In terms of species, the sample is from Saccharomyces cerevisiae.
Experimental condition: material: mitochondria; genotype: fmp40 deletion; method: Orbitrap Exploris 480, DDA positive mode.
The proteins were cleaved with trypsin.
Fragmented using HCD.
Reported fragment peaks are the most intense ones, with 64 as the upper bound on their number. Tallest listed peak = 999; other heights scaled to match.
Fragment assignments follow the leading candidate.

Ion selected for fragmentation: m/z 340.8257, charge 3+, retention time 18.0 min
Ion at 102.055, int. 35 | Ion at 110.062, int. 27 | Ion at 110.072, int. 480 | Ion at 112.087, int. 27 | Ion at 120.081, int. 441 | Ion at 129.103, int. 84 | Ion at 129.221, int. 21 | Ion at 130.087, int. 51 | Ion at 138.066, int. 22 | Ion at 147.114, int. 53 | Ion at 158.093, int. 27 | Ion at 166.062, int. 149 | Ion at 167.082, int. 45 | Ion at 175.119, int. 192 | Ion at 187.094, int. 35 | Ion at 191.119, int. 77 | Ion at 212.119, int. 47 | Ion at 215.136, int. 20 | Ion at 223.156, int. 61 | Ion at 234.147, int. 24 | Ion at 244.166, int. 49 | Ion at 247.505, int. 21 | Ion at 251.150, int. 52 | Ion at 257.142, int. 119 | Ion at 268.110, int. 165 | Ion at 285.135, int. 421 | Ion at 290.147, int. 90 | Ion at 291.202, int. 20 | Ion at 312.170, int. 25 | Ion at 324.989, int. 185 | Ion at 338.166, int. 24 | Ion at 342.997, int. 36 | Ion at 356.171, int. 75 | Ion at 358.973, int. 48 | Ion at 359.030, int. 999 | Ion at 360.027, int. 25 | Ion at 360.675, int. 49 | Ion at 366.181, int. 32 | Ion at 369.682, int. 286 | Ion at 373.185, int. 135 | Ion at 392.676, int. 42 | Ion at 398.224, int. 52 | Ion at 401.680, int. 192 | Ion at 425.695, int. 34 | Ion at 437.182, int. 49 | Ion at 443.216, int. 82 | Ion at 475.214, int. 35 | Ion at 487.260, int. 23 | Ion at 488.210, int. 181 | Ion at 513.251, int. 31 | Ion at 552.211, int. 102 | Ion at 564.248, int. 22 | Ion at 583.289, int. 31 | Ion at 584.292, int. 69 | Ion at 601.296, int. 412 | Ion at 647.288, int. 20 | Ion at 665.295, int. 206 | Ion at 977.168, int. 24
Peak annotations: y1 at 175.119, y2 at 290.147, y3 at 437.182, y4 at 552.211, y5 at 665.295, y6++ at 401.680, y7++ at 475.214, b3 at 356.171, y1-NH3 at 158.093, y3-CH4SO at 373.185, y4-CH4SO at 488.210, y5-CH4SO at 601.296, y5-H2O at 647.288, y6-CH4SO++ at 369.682, y6-H2O++ at 392.676, y7-CH4SO++ at 443.216, b3-H2O at 338.166, a2 at 191.119, internal HLD at 366.181, imm H at 110.072, imm R-NH3 at 112.087, imm F at 120.081
Suggested sequence: AFHLDM[Oxidation]DR (confidence 0.99)
PTMs: oxidation on M6 | Monoisotopic mass: 1019.4495 Da | Precursor mass error: +5.7 ppm | Intensity explained: 50% | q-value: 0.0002 | Protein match: Protein CBP3, mitochondrial (CBP3, P21560) | Species: Saccharomyces cerevisiae | Neutral mass: 1019.455 Da | Order taken from the database: none